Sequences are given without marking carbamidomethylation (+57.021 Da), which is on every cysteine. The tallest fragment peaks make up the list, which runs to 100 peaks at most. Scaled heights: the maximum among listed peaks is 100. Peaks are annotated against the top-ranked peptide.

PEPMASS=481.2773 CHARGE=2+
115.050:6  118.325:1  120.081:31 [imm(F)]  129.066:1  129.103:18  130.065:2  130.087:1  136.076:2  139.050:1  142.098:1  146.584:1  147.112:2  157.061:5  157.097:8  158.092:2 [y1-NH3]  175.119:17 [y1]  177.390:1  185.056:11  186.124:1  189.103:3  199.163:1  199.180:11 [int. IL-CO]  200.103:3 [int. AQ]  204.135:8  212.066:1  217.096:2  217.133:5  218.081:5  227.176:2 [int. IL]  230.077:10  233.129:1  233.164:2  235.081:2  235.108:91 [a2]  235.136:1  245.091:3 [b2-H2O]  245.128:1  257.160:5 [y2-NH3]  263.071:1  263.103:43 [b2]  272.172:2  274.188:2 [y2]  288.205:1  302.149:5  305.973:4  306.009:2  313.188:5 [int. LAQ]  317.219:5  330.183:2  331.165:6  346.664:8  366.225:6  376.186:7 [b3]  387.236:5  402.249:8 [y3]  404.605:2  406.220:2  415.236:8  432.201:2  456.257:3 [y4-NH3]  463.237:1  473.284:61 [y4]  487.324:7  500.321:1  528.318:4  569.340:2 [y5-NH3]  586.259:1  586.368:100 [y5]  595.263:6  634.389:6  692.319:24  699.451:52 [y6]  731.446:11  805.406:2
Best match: DFILAQVR
How sure: high, 99%
Modifications: none | Elemental formula: C44H72N12O12 | Error: +0.8 ppm | Explained intensity: 66% | From protein: Pyruvate:ferredoxin oxidoreductase (pfo, Q183B6) | Location: 1137-1144 | Organism: Clostridioides difficile

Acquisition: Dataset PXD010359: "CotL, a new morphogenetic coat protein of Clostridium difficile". Sample species: Clostridioides difficile 630. Experimental condition: strain: 630; material: spores; extract: total spore proteins, urea 8 M. The digestion used trypsin. Peptides were fragmented with HCD and the spectra were recorded on Q Exactive HF.